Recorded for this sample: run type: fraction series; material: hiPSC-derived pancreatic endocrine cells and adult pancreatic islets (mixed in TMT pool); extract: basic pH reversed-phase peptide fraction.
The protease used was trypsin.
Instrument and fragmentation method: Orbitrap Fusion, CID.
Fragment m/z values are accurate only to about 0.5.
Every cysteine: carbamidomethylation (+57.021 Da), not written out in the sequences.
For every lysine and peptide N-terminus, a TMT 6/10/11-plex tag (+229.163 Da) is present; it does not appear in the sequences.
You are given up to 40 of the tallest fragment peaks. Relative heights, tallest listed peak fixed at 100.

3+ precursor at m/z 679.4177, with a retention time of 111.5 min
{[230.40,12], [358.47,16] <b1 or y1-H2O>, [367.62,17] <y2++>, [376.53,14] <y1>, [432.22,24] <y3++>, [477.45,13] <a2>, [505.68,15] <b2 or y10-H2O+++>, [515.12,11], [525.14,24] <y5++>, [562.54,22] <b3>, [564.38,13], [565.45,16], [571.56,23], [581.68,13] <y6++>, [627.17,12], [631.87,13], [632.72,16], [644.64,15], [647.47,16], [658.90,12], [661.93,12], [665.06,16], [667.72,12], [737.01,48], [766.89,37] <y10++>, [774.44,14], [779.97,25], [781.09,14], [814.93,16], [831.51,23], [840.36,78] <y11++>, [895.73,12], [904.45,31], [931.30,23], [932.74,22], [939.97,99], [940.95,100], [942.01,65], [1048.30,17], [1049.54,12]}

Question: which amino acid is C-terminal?
K, that is, lysine.

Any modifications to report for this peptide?
Negative.

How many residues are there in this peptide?
12 residues.

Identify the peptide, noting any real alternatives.
1. QFGIVTIGEEKK	99%

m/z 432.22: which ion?
That peak, m/z 432.22, is y3++: the last 3 residues (EKK), charge 2+.

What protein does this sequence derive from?
Neuronal membrane glycoprotein M6-a (GPM6A, P51674), residues 179 to 190.

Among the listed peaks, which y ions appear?
y1, y2, y3, y5, y6, y10 and y11.